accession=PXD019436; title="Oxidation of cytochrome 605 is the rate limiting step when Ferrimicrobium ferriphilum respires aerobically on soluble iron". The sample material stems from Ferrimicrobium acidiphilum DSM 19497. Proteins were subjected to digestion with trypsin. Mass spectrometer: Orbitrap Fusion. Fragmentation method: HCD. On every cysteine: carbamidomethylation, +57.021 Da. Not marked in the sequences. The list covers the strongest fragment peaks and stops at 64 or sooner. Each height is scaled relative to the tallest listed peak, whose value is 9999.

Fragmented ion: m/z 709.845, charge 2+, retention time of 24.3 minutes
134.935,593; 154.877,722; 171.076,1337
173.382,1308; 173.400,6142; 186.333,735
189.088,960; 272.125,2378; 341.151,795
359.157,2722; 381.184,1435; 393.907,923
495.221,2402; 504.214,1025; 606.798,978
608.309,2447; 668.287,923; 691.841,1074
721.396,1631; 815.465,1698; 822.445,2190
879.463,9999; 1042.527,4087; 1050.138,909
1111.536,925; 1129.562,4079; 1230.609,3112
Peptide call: STTSYGTIINSM[+15.9949]K
Conf.: 99%
Runners-up: nothing close
Modified residues: oxidation on M12 | Calculated mass: 1417.6759 Da | Explained intensity: 72% | Cleavages seen: 9 of 12 | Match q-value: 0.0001 | Protein match: Leucine-specific-binding protein (livK, A0A0D8FQH3) | Location: 225-237 | Species: Ferrimicrobium acidiphilum | Precursor neutral mass: 1417.675 Da
What each peak is:
ion	m/z
b2-H2O	171.076
b2	189.088
b3-H2O	272.125
b4-H2O	359.157
y3	381.184
y4	495.221
y11-H2O²⁺	606.798
y5	608.309
y6	721.396
y8-CH4SO	815.465
y7	822.445
y8	879.463
y9	1042.527
y10	1129.562
y11	1230.609